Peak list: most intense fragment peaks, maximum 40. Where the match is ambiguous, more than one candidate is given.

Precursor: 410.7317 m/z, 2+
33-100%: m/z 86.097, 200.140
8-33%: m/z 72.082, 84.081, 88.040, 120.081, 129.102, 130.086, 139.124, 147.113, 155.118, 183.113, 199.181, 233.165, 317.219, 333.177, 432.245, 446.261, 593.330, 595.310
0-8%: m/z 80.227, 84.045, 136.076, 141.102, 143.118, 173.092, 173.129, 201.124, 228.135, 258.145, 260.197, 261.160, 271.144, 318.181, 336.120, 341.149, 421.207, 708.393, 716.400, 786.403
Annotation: y1 (147.113); y3 (333.177); y4 (446.261); y5 (593.330); b2 (228.135); y1-H2O (129.102); y1-NH3 (130.086); y2-H2O (258.145); a2 (200.140); IF-CO internal (233.165); IF internal (261.160); FIG internal (318.181); imm E-H2O (84.045); imm K-NH3 (84.081); imm L/I (86.097); imm F (120.081)
Best candidate: NIFIGEK - 0.95
Modifications: none | Calculated mass: 819.4491 Da | Explained intensity: 65% | Cleavages seen: 4 of 6 | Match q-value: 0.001 | From protein: CpXC domain-containing protein (FUT82_12245, A0A0B7GRJ7) | Precursor neutral mass: 819.449 Da | Residues the ladder does not order: N1-I2, G5-E6

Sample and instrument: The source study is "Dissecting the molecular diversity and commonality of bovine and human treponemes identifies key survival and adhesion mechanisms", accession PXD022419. The sample: organism: Treponema phagedenis; material: cell pellet. Enzyme used for proteolysis: trypsin. Instrument of acquisition: Q Exactive.